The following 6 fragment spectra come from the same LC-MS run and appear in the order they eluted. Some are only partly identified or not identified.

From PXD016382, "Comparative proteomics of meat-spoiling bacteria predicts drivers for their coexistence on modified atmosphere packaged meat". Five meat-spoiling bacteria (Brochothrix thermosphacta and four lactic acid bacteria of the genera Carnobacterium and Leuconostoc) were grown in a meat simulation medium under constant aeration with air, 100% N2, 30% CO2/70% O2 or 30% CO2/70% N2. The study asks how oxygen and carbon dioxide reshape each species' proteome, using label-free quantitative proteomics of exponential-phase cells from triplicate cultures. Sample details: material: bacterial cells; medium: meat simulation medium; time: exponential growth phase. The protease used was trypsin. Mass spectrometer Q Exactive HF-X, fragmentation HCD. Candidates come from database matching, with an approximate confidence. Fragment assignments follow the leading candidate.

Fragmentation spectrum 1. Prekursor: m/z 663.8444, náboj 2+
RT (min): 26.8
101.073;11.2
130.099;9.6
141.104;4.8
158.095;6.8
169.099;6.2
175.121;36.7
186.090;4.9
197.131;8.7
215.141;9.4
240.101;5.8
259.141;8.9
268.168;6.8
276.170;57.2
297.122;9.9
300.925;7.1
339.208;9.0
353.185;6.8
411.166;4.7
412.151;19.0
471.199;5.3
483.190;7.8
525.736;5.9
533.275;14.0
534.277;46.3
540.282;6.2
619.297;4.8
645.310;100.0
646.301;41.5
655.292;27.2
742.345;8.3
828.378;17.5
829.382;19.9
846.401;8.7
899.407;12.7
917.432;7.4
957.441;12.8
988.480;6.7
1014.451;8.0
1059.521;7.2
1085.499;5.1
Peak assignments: a2+ 141.104 | b2+ 169.099 | b3+ 268.168 | b4+ 339.208 | y10-H2O+ 828.378 | y10-NH3+ 829.382 | y10+ 846.401 | y11+ 917.432 | y12+ 988.480 | y13+ 1059.521
Proposed peptide: APVAAAGAADGGAAEK 0.75

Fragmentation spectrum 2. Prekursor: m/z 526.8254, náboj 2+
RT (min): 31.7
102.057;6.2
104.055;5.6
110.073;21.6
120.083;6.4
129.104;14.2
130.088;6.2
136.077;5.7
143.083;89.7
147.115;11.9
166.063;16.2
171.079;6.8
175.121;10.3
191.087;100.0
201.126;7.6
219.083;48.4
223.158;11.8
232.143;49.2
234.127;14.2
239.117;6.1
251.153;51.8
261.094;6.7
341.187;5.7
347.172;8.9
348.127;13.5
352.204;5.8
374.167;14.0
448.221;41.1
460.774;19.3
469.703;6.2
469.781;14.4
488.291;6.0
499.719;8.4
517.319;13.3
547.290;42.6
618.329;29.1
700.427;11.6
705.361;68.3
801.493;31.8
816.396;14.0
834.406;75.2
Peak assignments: immonium H 110.073 | y1-H2O+ 129.104 | y1-NH3+ 130.088 | y1+ 147.115 | a2+ 223.158 | b2+ 251.153 | b3+ 352.204 | y8-H2O++ 460.774 | y8++ 469.781 | y4+ 488.291 | precursor-H2O++ 517.319 | y7+ 801.493
Proposed peptide: LHTLVNQVK with an M+1 precursor 0.99

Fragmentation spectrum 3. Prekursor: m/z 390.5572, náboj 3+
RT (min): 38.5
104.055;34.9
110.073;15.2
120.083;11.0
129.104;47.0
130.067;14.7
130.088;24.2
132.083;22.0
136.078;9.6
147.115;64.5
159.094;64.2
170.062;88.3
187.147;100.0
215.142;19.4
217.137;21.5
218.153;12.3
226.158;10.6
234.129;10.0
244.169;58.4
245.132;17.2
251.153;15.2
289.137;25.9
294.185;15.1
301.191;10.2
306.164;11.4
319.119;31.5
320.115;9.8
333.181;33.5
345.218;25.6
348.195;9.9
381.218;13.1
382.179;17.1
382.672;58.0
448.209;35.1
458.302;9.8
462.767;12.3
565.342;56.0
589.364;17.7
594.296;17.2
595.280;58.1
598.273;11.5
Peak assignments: immonium M 104.055 | immonium H 110.073 | y1-H2O+ 129.104 | y1-NH3+ 130.088 | y1+ 147.115 | a2+ 217.137 | y2-H2O+ 226.158 | y2+ 244.169 | b2+ 245.132 | y3+ 345.218 | y4+ 458.302 | y8++ 462.767 | b5+ 598.273
Proposed peptide: MLHESLITPK with an M+1 precursor 0.99

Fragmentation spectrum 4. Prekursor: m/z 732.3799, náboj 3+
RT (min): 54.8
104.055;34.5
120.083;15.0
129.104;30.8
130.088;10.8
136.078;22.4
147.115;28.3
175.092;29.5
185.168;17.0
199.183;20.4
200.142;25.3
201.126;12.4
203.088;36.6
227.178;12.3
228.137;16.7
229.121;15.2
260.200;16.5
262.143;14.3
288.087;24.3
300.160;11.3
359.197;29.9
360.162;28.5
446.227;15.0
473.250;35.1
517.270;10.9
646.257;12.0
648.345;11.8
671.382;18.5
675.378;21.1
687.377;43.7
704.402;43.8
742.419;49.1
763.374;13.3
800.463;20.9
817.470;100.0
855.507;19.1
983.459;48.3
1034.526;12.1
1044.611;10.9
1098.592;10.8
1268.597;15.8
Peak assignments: immonium M 104.055 | immonium F 120.083 | y1-H2O+ 129.104 | y1-NH3+ 130.088 | y1+ 147.115 | a2+ 175.092 | b2+ 203.088 | y2+ 262.143 | internal-AID 300.160 | y3+ 359.197 | y4+ 446.227 | y5+ 517.270 | y7+ 687.377 | y8+ 800.463
Proposed peptide: MAIDVNKFESMQIGLASPDK with an M+1 precursor 0.90

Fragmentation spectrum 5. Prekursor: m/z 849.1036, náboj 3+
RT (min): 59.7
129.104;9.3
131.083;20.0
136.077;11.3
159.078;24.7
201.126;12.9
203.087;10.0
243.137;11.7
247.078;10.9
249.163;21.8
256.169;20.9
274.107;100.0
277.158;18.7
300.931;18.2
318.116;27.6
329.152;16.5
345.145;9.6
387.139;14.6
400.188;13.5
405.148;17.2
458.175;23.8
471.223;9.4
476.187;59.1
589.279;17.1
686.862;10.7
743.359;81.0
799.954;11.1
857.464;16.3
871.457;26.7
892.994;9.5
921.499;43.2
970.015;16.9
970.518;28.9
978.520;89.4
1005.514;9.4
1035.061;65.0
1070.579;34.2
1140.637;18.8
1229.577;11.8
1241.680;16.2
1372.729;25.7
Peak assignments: a2+ 131.083 | b2+ 159.078 | internal-MA 203.087 | internal-DM 247.078 | b3+ 274.107 | internal-ADM 318.116 | b4-H2O+ 387.139 | b4+ 405.148 | b5-H2O+ 458.175 | b5+ 476.187 | y5+ 589.279 | y13++ 686.862 | y7+ 743.359 | y15++ 799.954 | y16++ 857.464 | y8+ 871.457 | y17++ 892.994 | y18++ 921.499 | y9+ 970.518 | y19++ 978.520 | y20++ 1035.061 | y21++ 1070.579 | y11+ 1140.637 | y12+ 1241.680 | y13+ 1372.729
Proposed peptide: SADMAINGADLIMTGLVKPGPEMGR with an M+1 precursor 0.99

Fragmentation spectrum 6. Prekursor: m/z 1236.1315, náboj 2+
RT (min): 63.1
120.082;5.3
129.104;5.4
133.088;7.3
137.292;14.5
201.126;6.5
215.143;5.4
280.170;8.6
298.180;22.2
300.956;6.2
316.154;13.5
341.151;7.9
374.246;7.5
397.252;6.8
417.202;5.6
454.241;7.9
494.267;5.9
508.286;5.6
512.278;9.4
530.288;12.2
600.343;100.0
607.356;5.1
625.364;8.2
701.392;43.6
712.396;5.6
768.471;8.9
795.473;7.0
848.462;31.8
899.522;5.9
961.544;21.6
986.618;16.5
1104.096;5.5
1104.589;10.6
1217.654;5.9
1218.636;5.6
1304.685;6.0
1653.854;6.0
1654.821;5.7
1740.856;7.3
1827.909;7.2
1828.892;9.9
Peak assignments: immonium F 120.082 | y1-H2O+ 129.104 | internal-TV 201.126 | b2+ 215.143 | b3-H2O+ 298.180 | internal-TVD 316.154 | internal-PEN 341.151 | y3+ 374.246 | b4-H2O+ 397.252 | internal-TTVD 417.202 | b5-H2O+ 512.278 | b5+ 530.288 | y5+ 600.343 | b6-H2O+ 625.364 | y6+ 701.392 | b7-H2O+ 712.396 | y7+ 848.462 | y8+ 961.544 | y11+ 1304.685 | y15+ 1740.856
Proposed peptide: LTTVDLSSSDFDDIIFTPENIK with an M+1 precursor 0.90